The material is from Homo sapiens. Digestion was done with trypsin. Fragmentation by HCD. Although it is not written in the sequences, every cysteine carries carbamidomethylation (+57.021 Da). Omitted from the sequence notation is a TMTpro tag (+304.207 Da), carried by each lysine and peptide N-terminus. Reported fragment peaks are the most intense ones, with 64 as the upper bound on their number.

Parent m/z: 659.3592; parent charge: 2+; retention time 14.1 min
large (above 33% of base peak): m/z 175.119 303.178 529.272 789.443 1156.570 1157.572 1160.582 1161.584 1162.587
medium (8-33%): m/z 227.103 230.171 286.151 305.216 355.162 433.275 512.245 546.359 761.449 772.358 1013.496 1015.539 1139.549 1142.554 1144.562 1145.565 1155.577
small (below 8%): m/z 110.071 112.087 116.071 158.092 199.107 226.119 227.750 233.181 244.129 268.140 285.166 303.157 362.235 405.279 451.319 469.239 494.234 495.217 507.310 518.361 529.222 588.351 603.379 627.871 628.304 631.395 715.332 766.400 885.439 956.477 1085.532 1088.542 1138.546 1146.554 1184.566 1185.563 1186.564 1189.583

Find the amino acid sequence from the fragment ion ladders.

Converting the precursor at m/z 659.3592 (2+) to neutral mass gives 1316.704 Da.

y series from the C-terminal end, starting value H2O + H+ (19.018):
y1 175.119: +156.101 = R
y2 303.178: +128.059 = Q
y4 529.272: +226.094 = a gap consistent with E + P
y 715.332: +186.060 = a gap consistent with W, or A + D, or E + G
y 772.358: +57.026 = G
y 885.439: +113.081 = L/I
y 956.477: +71.038 = A
Taking the last y ion from MH+ leaves 361.23 = G with the terminal +304.21

From a start of one proton (1.007), the b ions read from the N-terminal end:
b1 362.235: +361.228 = G with the terminal +304.21
b2 433.275: +71.040 = A
b3 546.359: +113.084 = L/I
b4 603.379: +57.020 = G
b 789.443: +186.064 = a gap consistent with W, or A + D, or E + G
b 1015.539: +226.096 = a gap consistent with E + P
Mass difference, last b ion to MH+ minus H2O: 284.16 = a gap consistent with Q + R

These steps get as far as GALG[186.064 Da][226.096 Da]QR, leaving the gaps open. Any L could be I.

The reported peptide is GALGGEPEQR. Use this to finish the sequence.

GE accounts for the 186.064 gap (calc. 186.064).
PE accounts for the 226.096 gap (calc. 226.095).
The peptide's calculated mass is 1316.701 Da.

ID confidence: 0.99
Annotated peaks: y4 = 529.272; y2 = 303.178; b6 = 789.443; y1 = 175.119; y4-NH3 = 512.245; a6 = 761.449; b2 = 433.275; int. PEQ = 355.162; y2-NH3 = 286.151; b3 = 546.359; y7 = 772.358; b8 = 1015.539; whole tag = 305.216; y1-NH3 = 158.092; b1 = 362.235; b4 = 603.379; y9 = 956.477; y8 = 885.439; y2-H2O = 285.166; immonium R-NH3 = 112.087; a2 = 405.279; a3 = 518.361; y6 = 715.332